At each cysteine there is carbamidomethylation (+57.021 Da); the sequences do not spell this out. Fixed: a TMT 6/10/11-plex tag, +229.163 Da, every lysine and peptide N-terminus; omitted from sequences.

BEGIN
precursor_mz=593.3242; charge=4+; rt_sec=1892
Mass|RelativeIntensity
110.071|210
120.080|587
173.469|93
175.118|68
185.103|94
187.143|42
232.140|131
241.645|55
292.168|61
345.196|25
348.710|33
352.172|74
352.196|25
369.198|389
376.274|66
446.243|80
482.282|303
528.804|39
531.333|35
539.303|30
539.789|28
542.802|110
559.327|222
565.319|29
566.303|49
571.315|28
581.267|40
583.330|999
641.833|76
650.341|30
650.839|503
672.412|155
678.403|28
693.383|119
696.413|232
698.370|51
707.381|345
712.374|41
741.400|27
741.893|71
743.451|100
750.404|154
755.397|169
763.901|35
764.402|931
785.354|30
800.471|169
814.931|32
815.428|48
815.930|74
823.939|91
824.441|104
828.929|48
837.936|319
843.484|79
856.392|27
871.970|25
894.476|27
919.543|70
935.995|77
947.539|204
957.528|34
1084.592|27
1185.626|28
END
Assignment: DTILAGFHTDLNFLTIHGR
Conf.: 99%
Modified residues: only the fixed ones
Chemical formula: C105[13C]4H169N28[15N]O30
Calculated monoisotopic mass: 2369.2695 Da
Bond coverage: 17 of 18
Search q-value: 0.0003
Organism: Chaetomium thermophilum
Precursor neutral mass: 2369.268 Da
Order not shown by the fragments: T9-D10
Peaks accounted for:
  110.071 H immonium
  120.080 F immonium
  175.118 y1
  185.103 y3²⁺
  232.140 y2
  241.645 y4²⁺
  292.168 y5²⁺
  345.196 b1
  348.710 y6²⁺
  352.172 y3-NH3
  352.196 int(TIH)
  369.198 y3
  446.243 b2
  482.282 y4
  531.333 a3
  542.802 b8²⁺
  559.327 b3
  565.319 y5-H2O
  566.303 y5-NH3
  583.330 y5
  641.833 b10-H2O²⁺
  650.839 b10²⁺
  672.412 b4
  678.403 y6-H2O
  696.413 y6
  698.370 b11-H2O²⁺
  707.381 b11²⁺
  712.374 y12²⁺
  743.451 b5
  755.397 b12-H2O²⁺
  764.402 b12²⁺
  800.471 b6
  828.929 b13-H2O²⁺
  837.936 b13²⁺
  843.484 y7
  894.476 b14²⁺
  919.543 a7
  935.995 b15-H2O²⁺
  947.539 b7
  957.528 y8
  1084.592 b8

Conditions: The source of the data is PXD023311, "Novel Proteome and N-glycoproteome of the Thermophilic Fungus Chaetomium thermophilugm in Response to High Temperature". The sample is from Thermochaetoides thermophila. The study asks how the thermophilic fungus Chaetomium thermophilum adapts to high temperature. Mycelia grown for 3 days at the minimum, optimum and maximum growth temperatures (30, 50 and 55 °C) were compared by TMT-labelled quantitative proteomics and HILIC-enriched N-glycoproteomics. The sample: strain: CGMCC 3.17990; material: mycelium; medium: CCM medium; time: 3 days growth; temperature: 30, 50 and 55 °C mixed in one TMT set; fraction: 18. Proteins were proteolysed with trypsin. The fragmentation method was HCD, and the measurements were made on Q Exactive Plus.